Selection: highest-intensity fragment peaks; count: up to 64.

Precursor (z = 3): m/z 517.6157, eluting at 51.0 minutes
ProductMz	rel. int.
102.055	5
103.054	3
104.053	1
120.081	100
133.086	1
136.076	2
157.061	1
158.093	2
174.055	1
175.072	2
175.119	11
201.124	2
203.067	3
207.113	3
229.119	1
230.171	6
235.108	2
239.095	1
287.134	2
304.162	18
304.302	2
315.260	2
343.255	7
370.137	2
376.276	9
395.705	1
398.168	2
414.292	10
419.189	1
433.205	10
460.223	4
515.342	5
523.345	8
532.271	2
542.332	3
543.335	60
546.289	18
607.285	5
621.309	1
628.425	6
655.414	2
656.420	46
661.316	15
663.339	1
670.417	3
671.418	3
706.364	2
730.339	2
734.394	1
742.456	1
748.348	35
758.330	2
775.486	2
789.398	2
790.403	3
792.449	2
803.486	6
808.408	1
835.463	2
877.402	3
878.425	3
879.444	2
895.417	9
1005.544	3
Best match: [+229.1629]-IAELFSDLEER, probability 0.99
Chemical formula: C66[13C]4H112N15[15N]O23 | Theoretical neutral mass: 1549.8191 Da | Mass error: +4.0 ppm | Explained intensity: 82% | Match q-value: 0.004 | From protein: Serine protease inhibitor A3L (Serpina3l, P05544) | Location: 188-198 | Order not shown by the fragments: none
Annotated peaks:
imm. E	102.055
imm. F	120.081
y1-NH3	158.093
internal SD-CO	175.072
y1	175.119
internal DL-CO	201.124
internal SD	203.067
internal FS-CO	207.113
internal DL	229.119
intact tag	230.171
internal FS	235.108
y2-NH3	287.134
y2	304.162
a1	315.260
b1	343.255
b2	414.292
y3	433.205
a3	515.342
b3	543.335
y4	546.289
a4	628.425
b4	656.420
y5	661.316
y6-H2O	730.339
y6	748.348
b5	803.486
y7-H2O	877.402
y7	895.417
b7	1005.544

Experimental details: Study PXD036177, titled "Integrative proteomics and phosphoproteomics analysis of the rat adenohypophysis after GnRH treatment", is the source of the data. Organism of origin: Rattus norvegicus. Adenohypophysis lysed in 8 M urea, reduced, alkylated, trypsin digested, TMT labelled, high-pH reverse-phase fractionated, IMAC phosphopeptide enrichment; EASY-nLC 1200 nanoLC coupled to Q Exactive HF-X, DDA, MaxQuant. Sample conditions: material: adenohypophysis; multiplexed conditions: negative control and GnRH (gonadorelin) treated. The digesting enzyme was trypsin. The technique used to fragment the peptides was HCD.